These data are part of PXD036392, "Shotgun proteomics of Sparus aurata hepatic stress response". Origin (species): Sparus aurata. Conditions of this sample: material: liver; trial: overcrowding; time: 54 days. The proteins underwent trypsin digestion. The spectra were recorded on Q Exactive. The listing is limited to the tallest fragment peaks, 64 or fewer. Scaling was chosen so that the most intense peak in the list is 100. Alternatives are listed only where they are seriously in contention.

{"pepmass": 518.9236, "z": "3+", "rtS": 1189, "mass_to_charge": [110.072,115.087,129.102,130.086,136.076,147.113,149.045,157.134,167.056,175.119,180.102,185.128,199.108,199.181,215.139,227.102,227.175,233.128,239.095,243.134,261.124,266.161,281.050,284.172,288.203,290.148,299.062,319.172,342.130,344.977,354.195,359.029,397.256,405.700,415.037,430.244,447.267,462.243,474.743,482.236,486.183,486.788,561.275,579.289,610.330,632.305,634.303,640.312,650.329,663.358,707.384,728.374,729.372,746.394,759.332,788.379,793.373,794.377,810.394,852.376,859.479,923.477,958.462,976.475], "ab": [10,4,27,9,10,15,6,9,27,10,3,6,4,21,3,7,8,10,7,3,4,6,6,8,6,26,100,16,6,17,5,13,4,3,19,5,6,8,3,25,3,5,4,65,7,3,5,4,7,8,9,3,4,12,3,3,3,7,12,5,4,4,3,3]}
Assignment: KKYPEDGSAPYGSR [firm]
Modified residues: none; Formula: C68H103N19O23; Precursor error: +1.0 ppm; Bond coverage: 7 of 13; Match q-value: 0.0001; From protein: Fructose-1,6-bisphosphatase 1 (fbp1b, A0A671VE97); Protein positions: 231-244; Measured neutral mass: 1553.749 Da
Peaks accounted for: 175.119 y1+; 319.172 y3+; 482.236 y4+; 579.289 y5+; 290.148 y5++; 650.329 y6+; 794.377 y8+; 129.102 b2++; 976.475 b9+; 561.275 y5-H2O+; 958.462 b9-H2O+; 342.130 int(PED); 486.183 int(PEDGS); 136.076 imm(Y)